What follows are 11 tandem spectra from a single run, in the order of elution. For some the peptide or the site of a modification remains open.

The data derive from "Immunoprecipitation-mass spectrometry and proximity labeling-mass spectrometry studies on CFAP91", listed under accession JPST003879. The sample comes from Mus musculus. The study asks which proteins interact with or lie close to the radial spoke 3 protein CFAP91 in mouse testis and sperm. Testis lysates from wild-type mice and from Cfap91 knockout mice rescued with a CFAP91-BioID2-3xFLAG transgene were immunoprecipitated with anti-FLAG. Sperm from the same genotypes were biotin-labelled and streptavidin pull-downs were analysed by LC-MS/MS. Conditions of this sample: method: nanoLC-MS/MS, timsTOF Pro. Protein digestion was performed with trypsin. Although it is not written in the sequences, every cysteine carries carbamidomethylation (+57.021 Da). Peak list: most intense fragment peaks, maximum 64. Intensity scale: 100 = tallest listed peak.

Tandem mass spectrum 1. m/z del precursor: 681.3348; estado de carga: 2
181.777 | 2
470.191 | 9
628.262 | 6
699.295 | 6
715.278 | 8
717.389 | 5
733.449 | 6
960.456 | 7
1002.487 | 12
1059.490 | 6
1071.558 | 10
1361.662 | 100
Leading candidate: ASDKENSIVDQR
Assignment confidence: fair
Could also be: none close
Annotated peaks: 628.262 (b6-NH3) | 715.278 (b7-NH3) | 717.389 (y6) | 960.456 (y8) | 1059.490 (b10) | 1071.558 (y9-NH3) | 1361.662 (prec)

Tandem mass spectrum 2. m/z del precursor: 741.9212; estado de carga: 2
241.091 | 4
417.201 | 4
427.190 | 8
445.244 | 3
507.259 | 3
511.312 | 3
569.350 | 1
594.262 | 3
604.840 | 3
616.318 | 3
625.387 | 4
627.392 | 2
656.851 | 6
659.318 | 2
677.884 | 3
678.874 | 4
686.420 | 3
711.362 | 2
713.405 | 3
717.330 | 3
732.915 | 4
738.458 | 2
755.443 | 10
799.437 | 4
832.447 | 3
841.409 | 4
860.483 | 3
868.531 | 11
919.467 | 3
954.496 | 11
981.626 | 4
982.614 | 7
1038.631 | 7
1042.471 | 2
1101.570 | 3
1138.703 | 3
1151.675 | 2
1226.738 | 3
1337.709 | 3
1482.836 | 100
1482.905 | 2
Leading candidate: unknown

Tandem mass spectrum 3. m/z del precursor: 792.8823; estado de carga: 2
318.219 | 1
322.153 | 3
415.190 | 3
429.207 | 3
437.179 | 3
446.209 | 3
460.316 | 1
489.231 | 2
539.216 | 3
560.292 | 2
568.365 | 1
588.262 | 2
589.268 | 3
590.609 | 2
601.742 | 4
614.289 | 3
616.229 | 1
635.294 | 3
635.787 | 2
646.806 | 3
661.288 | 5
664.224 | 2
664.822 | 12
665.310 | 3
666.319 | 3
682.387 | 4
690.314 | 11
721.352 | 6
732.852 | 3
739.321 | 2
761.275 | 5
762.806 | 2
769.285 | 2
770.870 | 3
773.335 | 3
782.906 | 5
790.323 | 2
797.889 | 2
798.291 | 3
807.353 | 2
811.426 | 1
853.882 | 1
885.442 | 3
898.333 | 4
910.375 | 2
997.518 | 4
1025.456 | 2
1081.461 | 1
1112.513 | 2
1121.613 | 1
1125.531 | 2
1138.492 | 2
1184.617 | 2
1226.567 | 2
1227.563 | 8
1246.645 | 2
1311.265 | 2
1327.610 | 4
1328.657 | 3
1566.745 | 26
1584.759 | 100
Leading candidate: no reliable match

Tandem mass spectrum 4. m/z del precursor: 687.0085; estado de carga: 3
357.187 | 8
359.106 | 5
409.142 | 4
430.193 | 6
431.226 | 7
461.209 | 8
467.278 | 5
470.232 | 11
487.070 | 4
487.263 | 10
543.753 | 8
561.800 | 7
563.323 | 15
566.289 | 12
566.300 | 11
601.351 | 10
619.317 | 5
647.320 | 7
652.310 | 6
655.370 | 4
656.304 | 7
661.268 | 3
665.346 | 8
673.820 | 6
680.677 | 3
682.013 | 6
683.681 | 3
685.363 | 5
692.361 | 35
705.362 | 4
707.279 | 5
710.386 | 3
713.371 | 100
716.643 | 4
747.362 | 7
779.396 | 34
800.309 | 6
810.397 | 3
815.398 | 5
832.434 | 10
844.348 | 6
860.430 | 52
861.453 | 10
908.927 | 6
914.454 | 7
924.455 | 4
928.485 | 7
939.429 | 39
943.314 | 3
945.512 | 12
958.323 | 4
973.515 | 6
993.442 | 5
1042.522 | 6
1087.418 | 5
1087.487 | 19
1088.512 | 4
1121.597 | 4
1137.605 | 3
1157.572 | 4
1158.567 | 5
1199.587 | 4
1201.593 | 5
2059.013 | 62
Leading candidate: unidentified

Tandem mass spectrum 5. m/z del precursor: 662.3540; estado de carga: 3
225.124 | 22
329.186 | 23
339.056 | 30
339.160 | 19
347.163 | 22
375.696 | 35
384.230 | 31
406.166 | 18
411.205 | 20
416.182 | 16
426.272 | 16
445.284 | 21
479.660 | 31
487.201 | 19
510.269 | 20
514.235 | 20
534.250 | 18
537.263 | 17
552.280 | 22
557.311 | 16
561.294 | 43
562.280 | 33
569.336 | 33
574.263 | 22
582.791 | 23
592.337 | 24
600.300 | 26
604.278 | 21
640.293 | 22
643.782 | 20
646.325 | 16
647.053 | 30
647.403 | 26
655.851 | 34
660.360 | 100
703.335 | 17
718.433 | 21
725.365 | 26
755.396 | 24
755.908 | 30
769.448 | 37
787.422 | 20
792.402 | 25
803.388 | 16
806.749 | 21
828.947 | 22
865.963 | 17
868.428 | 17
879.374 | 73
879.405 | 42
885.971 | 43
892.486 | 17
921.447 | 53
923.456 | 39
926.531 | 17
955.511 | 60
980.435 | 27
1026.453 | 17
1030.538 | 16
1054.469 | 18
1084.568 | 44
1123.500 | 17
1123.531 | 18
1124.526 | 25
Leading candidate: unassigned

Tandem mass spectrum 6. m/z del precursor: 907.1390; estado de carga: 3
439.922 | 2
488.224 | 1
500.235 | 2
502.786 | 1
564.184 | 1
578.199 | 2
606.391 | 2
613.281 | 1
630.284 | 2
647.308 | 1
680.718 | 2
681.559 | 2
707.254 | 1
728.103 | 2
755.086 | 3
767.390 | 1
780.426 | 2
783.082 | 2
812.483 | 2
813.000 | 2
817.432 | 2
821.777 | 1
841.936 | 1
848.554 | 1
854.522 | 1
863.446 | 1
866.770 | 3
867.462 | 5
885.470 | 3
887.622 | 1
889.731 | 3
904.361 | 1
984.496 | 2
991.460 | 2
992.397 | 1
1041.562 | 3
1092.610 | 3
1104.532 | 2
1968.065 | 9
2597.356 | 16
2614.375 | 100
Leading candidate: unassigned

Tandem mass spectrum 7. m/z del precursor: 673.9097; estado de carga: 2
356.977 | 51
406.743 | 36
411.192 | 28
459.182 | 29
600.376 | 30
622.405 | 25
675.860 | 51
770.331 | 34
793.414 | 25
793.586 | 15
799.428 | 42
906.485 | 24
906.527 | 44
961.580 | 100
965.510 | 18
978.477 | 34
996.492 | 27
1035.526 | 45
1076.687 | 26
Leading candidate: LLPLYFPRSLK
Assignment confidence: speculative
Could also be: none close
Annotated peaks: 600.376 (b5)

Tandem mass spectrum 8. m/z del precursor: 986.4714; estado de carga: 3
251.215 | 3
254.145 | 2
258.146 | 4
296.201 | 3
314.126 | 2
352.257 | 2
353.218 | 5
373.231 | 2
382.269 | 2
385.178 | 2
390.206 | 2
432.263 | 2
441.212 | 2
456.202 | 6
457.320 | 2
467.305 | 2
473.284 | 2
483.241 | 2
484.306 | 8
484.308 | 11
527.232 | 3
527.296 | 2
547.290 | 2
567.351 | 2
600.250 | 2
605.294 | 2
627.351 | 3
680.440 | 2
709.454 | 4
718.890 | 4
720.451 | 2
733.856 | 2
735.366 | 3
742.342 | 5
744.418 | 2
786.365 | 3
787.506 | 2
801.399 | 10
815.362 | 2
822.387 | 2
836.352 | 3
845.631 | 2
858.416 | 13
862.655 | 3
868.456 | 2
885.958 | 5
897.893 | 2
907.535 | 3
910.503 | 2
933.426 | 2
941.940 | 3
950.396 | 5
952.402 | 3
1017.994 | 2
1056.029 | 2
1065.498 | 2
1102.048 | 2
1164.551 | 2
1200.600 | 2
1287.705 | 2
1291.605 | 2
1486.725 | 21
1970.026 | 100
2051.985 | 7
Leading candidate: not identified

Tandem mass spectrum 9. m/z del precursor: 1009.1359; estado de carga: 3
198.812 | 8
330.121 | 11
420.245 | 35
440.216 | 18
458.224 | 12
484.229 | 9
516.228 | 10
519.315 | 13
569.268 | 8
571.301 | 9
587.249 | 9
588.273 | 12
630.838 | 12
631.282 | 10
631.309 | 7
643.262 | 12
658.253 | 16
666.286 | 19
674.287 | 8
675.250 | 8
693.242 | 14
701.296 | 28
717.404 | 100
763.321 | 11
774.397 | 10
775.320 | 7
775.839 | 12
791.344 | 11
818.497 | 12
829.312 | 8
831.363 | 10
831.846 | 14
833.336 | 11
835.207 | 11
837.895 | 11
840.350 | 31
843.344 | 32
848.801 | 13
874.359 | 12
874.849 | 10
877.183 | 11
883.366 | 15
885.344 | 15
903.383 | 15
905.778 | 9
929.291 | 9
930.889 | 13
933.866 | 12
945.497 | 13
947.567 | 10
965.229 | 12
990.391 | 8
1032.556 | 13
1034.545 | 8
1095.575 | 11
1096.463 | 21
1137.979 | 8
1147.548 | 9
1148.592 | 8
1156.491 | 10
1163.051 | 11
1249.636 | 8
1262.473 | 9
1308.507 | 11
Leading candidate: ELQSEDFELEEEAESLDSEVPTVSVSK
Assignment confidence: good
Could also be: none close
Annotated peaks: 420.245 (y4) | 440.216 (b4-H2O) | 458.224 (b4) | 519.315 (y5) | 630.838 (y12++) | 774.397 (y15++) | 1032.556 (y10)

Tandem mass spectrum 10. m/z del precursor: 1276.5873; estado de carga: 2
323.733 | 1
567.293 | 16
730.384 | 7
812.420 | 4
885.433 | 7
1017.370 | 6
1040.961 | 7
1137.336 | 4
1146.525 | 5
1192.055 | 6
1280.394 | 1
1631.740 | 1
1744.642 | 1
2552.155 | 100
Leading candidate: AVLTSQETLFGGSDCTGNFCLFK
Assignment confidence: tentative
Could also be: none close
Annotated peaks: 567.293 (y4) | 812.420 (b8-H2O) | 885.433 (y7) | 1040.961 (y18++) | 1146.525 (y9)

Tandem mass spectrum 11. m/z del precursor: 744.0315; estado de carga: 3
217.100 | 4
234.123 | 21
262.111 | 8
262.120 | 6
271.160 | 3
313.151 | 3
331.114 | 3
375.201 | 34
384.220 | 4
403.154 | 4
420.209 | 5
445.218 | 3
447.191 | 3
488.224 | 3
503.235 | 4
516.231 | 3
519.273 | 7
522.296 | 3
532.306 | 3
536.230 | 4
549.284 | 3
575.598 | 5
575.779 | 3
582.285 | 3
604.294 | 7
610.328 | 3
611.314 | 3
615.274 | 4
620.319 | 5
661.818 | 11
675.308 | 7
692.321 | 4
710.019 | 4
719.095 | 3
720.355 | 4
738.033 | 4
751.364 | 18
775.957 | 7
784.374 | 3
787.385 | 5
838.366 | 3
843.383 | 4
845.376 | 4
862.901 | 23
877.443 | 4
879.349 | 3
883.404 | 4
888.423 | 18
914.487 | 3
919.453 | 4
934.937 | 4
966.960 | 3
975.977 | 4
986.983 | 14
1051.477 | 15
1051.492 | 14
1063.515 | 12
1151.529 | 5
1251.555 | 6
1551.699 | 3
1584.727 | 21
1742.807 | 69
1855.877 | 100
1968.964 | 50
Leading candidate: NFIIGTFDATVYHMTVDGTK
Assignment confidence: firm
Could also be: none close
Annotated peaks: 234.123 (a2) | 262.120 (b2) | 375.201 (b3) | 420.209 (y4) | 447.191 (int MTVD) | 519.273 (y5) | 575.779 (y10++) | 620.319 (y6) | 661.818 (y12++) | 738.033 (prec-H2O+++) | 751.364 (y7) | 843.383 (y15++) | 862.901 (y16-H2O++) | 888.423 (y8) | 919.453 (y17-H2O++) | 975.977 (y18-H2O++) | 1051.492 (y9) | 1063.515 (b10-NH3) | 1584.727 (y14) | 1742.807 (y16) | 1855.877 (y17) | 1968.964 (y18)